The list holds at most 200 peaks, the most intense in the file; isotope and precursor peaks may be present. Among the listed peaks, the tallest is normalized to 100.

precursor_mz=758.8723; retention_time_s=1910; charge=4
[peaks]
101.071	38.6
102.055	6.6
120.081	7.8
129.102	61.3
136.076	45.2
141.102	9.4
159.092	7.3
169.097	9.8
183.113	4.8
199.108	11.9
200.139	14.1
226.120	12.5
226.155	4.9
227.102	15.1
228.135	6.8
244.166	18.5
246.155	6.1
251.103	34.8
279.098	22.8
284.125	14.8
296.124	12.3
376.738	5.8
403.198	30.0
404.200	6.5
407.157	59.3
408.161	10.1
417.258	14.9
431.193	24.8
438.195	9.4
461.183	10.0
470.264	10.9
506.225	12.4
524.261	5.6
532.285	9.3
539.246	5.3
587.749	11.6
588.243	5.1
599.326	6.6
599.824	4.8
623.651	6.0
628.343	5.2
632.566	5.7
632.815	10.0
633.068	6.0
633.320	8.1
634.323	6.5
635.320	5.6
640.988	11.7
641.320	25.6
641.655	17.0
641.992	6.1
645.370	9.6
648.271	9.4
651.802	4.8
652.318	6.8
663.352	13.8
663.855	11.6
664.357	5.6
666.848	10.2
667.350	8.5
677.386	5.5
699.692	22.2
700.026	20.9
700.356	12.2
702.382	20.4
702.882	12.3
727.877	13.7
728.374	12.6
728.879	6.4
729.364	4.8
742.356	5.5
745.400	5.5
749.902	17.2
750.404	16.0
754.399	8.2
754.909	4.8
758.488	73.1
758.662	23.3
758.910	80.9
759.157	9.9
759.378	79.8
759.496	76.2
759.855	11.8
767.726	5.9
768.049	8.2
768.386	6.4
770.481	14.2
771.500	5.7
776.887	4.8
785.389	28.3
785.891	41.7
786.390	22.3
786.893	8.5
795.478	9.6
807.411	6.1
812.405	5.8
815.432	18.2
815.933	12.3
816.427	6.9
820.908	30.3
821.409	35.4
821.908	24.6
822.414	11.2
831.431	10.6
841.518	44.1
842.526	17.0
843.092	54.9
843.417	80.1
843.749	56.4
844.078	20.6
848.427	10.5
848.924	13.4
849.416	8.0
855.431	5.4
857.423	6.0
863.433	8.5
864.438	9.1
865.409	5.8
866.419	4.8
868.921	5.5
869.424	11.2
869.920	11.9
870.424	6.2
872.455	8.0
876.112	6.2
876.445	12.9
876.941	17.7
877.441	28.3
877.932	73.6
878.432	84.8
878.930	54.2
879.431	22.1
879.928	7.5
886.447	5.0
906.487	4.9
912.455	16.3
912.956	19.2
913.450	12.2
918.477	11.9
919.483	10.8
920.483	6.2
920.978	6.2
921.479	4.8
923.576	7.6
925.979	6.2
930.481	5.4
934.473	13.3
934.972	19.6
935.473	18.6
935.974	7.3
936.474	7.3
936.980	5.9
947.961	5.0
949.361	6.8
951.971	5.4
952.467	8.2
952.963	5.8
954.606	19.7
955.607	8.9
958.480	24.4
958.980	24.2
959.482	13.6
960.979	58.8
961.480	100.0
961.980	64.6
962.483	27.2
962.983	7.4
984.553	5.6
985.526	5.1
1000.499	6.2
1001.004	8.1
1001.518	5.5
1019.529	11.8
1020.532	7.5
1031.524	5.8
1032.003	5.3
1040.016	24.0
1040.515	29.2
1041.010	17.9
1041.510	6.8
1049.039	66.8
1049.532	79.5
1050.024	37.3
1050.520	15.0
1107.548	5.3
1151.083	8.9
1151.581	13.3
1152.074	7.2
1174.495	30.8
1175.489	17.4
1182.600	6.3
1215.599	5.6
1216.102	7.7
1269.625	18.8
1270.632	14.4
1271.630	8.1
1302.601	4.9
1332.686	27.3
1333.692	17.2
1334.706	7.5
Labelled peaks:
648.271 y6
1174.495 y10
587.749 y10^2
1302.601 y11
651.802 y11^2
1000.499 y19^2
1049.039 y20^2
699.692 y20^3
1151.083 y22^2
767.726 y22^3
1215.599 y23^2
843.092 y24^3
876.112 y25^3
279.098 b2
407.157 b3
506.225 b4
848.427 y15-18^2
848.924 y15-17^2
876.941 y16-18^2
877.441 y16-17^2
1040.016 y20-18^2
807.411 b16-18^2
857.423 b17-17^2
251.103 a2
226.120 int(PGA)
284.125 int(PEG)
431.193 int(PEGF)
101.071 imm Q
102.055 imm E
120.081 imm F
136.076 imm Y
159.092 imm W
408.161 b3 isotope
700.026 y20^3 isotope
700.356 y20^3 2nd isotope
876.445 y25^3 isotope
1001.004 y19^2 isotope
1040.515 y20-18^2 isotope
1041.010 y20-18^2 2nd isotope
1041.510 y20-18^2 3rd isotope
1049.532 y20^2 isotope
1151.581 y22^2 isotope
1152.074 y22^2 2nd isotope
1175.489 y10 isotope
1216.102 y23^2 isotope
Peptide: DYQVPEGFPGATGKLAVKPQWDCAPSRD (very likely, 90%)
PTMs: none | Chemical formula: C135H202N36O42S | Error: +3.4 ppm | Matched intensity: 25% | Bond coverage: 10 of 27 | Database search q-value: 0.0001 | Source protein: Sulfatase (Amuc_1033, B2UQX4) | Residues: 554-581 | Organism: Akkermansia muciniphila | Residues whose order the peaks leave open: D1-Y2, G7-F8, G10-V17, P19-D22, C23-D28
Probable second peptide in the scan: CKNDKRPEILGAEDANLPAGPDTISYTSWLDNRK, 5+, precursor 758.38. Ions: y3 417.258, b4 461.183, y4 532.285, y5 645.370, y7 918.477, y8 1019.529, y10 1269.625

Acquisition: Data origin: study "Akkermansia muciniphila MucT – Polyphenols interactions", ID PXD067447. Sample species: Akkermansia muciniphila ATCC BAA-835. Conditions of this sample: strain: MucT (ATCC BAA-835); material: cells; medium: basal medium; treatment: vehicle control; time: 21 h. The digest was prepared with trypsin. Instrument: Orbitrap Exploris 480; fragmentation: HCD.